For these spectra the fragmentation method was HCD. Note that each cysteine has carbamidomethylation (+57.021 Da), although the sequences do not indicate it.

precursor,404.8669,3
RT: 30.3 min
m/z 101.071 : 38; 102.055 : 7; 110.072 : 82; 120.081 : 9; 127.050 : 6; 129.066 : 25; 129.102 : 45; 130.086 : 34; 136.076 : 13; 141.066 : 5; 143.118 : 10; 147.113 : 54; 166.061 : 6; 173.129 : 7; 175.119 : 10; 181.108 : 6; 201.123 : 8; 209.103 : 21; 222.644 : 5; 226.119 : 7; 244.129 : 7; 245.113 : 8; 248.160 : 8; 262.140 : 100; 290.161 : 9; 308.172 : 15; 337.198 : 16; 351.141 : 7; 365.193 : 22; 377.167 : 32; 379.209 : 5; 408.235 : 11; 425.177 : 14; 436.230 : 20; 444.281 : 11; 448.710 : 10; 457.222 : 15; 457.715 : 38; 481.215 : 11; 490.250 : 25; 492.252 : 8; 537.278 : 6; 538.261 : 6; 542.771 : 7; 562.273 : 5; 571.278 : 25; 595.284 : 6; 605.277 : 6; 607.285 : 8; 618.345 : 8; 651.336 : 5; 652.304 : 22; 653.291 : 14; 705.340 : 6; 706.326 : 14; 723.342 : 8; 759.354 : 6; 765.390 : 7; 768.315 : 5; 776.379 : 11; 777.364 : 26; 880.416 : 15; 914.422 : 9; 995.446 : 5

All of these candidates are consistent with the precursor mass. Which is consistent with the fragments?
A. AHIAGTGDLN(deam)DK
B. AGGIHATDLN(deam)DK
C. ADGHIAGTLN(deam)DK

B, namely AGGIHATDLN(deam)DK. Matched b and y fragment ions: 8 for A, 14 for B and 6 for C.

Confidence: secure, 99%
Peaks accounted for: a2 101.07 | H immonium 110.07 | b2 129.07 | y1-H2O 129.10 | y1-NH3 130.09 | y1 147.11 | HA-CO internal 181.11 | HA internal 209.10 | y2-H2O 244.13 | y2-NH3 245.11 | y2 262.14 | GIH internal 308.17 | GGIH internal 365.19 | y3 377.17 | GIHA internal 379.21 | a5 408.24 | HATD internal 425.18 | b5 436.23 | y8-H2O++ 448.71 | y8++ 457.72 | y4 490.25 | y10++ 542.77 | y11-H2O++ 562.27 | y11++ 571.28 | y5 605.28 | y6 706.33 | b8 723.34 | y7-H2O 759.35 | y7 777.36 | y8 914.42